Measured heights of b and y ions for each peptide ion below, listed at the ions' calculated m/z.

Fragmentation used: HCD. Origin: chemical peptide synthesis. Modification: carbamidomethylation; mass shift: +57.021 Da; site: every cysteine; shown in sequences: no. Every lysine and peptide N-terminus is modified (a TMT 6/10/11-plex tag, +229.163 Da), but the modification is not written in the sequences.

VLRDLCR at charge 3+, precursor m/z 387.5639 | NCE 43
<peaks>
#1 (563.26 360) <y4>
#2 (448.23 520) <y3>
#3 (442.32 290) <b2>
#4 (416.73 120) <y6++>
#5 (413.77 20) <b5++>
#6 (360.18 20) <y5++>
#7 (357.23 860) <b4++>
#8 (335.15 370) <y2>
#9 (329.24 1000) <b1>
#10 (299.72 170) <b3++>
#11 (175.12 710) <y1>
</peaks>

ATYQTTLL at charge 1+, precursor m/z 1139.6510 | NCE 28
<peaks>
#1 (1008.56 1000) <b7>
#2 (895.47 800) <b6>
#3 (839.45 10) <y7>
#4 (794.42 560) <b5>
#5 (693.38 610) <b4>
#6 (575.34 10) <y5>
#7 (565.32 290) <b3>
#8 (402.26 190) <b2>
#9 (301.21 130) <b1>
</peaks>

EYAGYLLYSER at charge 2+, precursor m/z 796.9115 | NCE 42
<peaks>
#1 (1418.70 20) <b10>
#2 (1234.61 80) <y10>
#3 (1071.55 60) <y9>
#4 (1039.57 60) <b7>
#5 (1000.51 60) <y8>
#6 (943.49 20) <y7>
#7 (926.48 290) <b6>
#8 (813.40 650) <b5>
#9 (780.43 50) <y6>
#10 (667.34 80) <y5>
#11 (650.33 710) <b4>
#12 (593.31 220) <b3>
#13 (554.26 110) <y4>
#14 (522.28 320) <b2>
#15 (391.19 140) <y3>
#16 (359.21 840) <b1>
#17 (334.17 260) <y5++>
#18 (304.16 130) <y2>
#19 (175.12 1000) <y1>
</peaks>

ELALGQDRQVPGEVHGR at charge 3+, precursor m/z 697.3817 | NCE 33
<peaks>
#1 (1622.87 30) <b13>
#2 (1339.75 30) <b10>
#3 (1134.61 20) <y10>
#4 (1112.63 30) <b8>
#5 (978.51 190) <y9>
#6 (958.51 110) <b16++>
#7 (956.53 250) <b7>
#8 (866.47 150) <y16++>
#9 (861.47 110) <b14++>
#10 (850.45 200) <y8>
#11 (841.50 140) <b6>
#12 (811.94 600) <b13++>
#13 (809.92 80) <y15++>
#14 (774.41 40) <y14++>
#15 (751.38 1000) <y7>
#16 (747.42 100) <b12++>
#17 (718.91 30) <b11++>
#18 (717.86 60) <y13++>
#19 (713.44 200) <b5>
#20 (670.38 150) <b10++>
#21 (656.42 440) <b4>
#22 (654.33 130) <y6>
#23 (625.32 20) <y11++>
#24 (620.85 110) <b9++>
#25 (597.31 40) <y5>
#26 (567.81 340) <y10++>
#27 (556.82 170) <b8++>
#28 (543.33 700) <b3>
#29 (472.30 350) <b2>
#30 (468.27 280) <y4>
#31 (376.20 80) <y7++>
#32 (369.20 150) <y3>
#33 (359.21 450) <b1>
#34 (232.14 180) <y2>
#35 (175.12 420) <y1>
</peaks>

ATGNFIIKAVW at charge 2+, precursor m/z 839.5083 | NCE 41
<peaks>
#1 (1377.81 40) <y10>
#2 (1219.74 70) <y8>
#3 (958.63 80) <y6>
#4 (946.56 470) <b7>
#5 (845.54 200) <y5>
#6 (833.47 830) <b6>
#7 (737.46 90) <b10++>
#8 (732.46 270) <y4>
#9 (720.39 1000) <b5>
#10 (687.93 410) <b9++>
#11 (652.41 770) <b8++>
#12 (573.32 550) <b4>
#13 (459.28 120) <b3>
#14 (402.26 200) <b2>
#15 (301.21 370) <b1>
#16 (205.10 100) <y1>
</peaks>

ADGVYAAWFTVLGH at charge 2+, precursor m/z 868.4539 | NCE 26
<peaks>
#1 (1580.83 150) <b13>
#2 (1523.81 150) <b12>
#3 (1410.73 150) <b11>
#4 (1311.66 190) <b10>
#5 (1210.61 130) <b9>
#6 (1063.54 180) <b8>
#7 (877.46 430) <b7>
#8 (859.45 390) <y7>
#9 (806.42 90) <b6>
#10 (735.39 60) <b5>
#11 (673.37 110) <y6>
#12 (526.30 80) <y5>
#13 (425.25 170) <y4>
#14 (416.23 140) <b2>
#15 (326.18 380) <y3>
#16 (301.21 50) <b1>
#17 (213.10 680) <y2>
#18 (156.08 1000) <y1>
</peaks>